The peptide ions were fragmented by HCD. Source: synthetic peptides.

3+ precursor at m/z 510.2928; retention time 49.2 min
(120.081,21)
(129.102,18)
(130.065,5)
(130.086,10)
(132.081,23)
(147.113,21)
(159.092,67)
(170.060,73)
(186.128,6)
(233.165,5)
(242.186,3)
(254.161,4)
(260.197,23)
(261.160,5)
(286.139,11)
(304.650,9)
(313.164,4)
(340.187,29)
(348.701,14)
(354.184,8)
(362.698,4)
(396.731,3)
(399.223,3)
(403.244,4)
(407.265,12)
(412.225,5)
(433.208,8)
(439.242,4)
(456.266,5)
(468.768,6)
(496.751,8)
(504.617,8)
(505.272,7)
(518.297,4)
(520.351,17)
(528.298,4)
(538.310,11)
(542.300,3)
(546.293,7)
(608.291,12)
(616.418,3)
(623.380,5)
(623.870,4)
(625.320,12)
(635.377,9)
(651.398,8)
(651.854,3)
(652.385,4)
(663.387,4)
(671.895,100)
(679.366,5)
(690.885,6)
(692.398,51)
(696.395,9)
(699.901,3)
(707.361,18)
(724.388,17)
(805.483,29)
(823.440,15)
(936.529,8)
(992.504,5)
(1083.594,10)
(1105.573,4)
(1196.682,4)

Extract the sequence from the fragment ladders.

Neutral precursor mass: 1527.857 Da, from m/z 510.2928 at charge 3+.

With water plus a proton (19.018) as the starting point, the y ladder from the C-terminus reads:
y1 147.113: +128.095 = K
y2 260.197: +113.084 = L/I
y3 407.265: +147.068 = F
y4 520.351: +113.086 = L/I
y5 635.377: +115.026 = D
y6 692.398: +57.021 = G
y7 805.483: +113.085 = L/I
Last y -> MH+ (whole peptide): 723.38 = a stretch of undetermined residues

b fragments, read from the N-terminus, starting with one proton (1.007):
b 625.320: +624.313 = a stretch of undetermined residues
b 724.388: +99.068 = V

Together the steps give <624.313>VLGDLFLK, with each open stretch written as its mass. Each L may be isoleucine.

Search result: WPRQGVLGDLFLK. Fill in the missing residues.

The gap of 624.313 is WPRQG, calculated 624.313.
Total: 1527.856 Da calculated, 1527.857 Da from the precursor.

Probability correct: 99%
Fragment ions: 120.081 is immonium F, 129.102 is y1-H2O, 130.086 is y1-NH3, 147.113 is y1, 159.092 is immonium W, 233.165 is internal-LF-CO, 242.186 is y2-H2O, 254.161 is internal-PR, 260.197 is y2, 261.160 is internal-LF, 286.139 is internal-LGD, 304.650 is b5-NH3(2+), 313.164 is b5(2+), 354.184 is b6-NH3(2+), 362.698 is b6(2+), 399.223 is internal-LGDL, 403.244 is y7(2+), 407.265 is y3, 433.208 is internal-GDLF, 439.242 is b8-NH3(2+), 496.751 is b9-NH3(2+), 504.617 is precursor-NH3(3+), 520.351 is y4, 538.310 is internal-PRQGV, 608.291 is b5-NH3, 625.320 is b5, 635.377 is y5, 651.398 is internal-PRQGVL, 663.387 is y12-NH3(2+), 671.895 is y12(2+), 692.398 is y6, 696.395 is a6, 707.361 is b6-NH3, 724.388 is b6, 805.483 is y7, 1105.573 is b10-NH3